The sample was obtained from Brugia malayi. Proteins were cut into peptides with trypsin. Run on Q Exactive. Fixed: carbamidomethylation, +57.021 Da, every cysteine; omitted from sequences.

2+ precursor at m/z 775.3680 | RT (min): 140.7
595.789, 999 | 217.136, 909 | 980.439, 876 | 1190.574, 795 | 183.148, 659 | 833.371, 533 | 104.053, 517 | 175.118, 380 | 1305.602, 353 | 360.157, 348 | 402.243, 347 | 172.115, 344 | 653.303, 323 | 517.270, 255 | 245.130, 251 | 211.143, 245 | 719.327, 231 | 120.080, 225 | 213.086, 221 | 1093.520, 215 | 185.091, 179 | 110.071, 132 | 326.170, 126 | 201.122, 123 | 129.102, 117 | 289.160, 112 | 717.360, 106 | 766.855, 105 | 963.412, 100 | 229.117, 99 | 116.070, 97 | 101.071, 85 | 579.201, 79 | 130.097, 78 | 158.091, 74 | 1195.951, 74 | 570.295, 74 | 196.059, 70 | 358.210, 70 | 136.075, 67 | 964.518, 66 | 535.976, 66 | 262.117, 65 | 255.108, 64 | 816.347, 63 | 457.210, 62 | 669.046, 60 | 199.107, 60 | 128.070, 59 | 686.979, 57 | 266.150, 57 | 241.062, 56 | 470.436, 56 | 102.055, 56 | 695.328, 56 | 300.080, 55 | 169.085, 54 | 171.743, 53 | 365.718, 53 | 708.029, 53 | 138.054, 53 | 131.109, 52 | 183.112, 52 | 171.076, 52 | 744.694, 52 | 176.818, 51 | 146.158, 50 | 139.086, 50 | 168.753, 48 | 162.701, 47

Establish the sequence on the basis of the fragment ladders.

For the precursor at m/z 775.3680 in charge state 2+, the neutral mass is 1548.721 Da.

y series from the C-terminal end, starting value H2O + H+ (19.018):
y1 175.118: +156.100 = R
y2 289.160: +114.042 = N
y3 402.243: +113.083 = L/I
y4 517.270: +115.027 = D
y6 719.327: +202.057 = possibly D + S (order not shown)
y7 833.371: +114.044 = N
y8 980.439: +147.068 = F
y9 1093.520: +113.081 = L/I
y10 1190.574: +97.054 = P
y11 1305.602: +115.028 = D
Intact peptide (MH+) less the final y ion: 244.13 = possibly F + P, or L/I + M (order not shown)

In the b series, reading runs from the N-terminus and begins at a proton (1.007):
b2 245.130: +244.123 = possibly F + P, or L/I + M (order not shown)
b3 360.157: +115.027 = D
b4 457.210: +97.053 = P
b5 570.295: +113.085 = L/I
b6 717.360: +147.065 = F

These steps get as far as {244.123}DPLFN{202.057}DLNR, leaving the gaps open. I and L are not distinguished.

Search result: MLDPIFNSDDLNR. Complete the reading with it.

The gap of 244.123 is ML, calculated 244.125.
The gap of 202.057 is SD, calculated 202.059.
The whole peptide comes to 1548.724 Da, against 1548.721 measured.

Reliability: confident
Peaks accounted for:
  104.053 Imm-M
  120.080 Imm-F
  158.091 y1-NH3
  175.118 y1
  183.148 int PI-CO
  185.091 int DP-CO
  201.122 int LD-CO
  211.143 int PI
  213.086 int DP
  217.136 a2
  229.117 int LD
  245.130 b2
  262.117 int FN
  289.160 y2
  326.170 int LDP
  358.210 int PIF
  360.157 b3
  402.243 y3
  457.210 b4
  517.270 y4
  570.295 b5
  595.789 y10++
  653.303 y11++
  717.360 b6
  719.327 y6
  766.855 p-NH3++
  816.347 y7-NH3
  833.371 y7
  963.412 y8-NH3
  980.439 y8
  1093.520 y9
  1190.574 y10
  1305.602 y11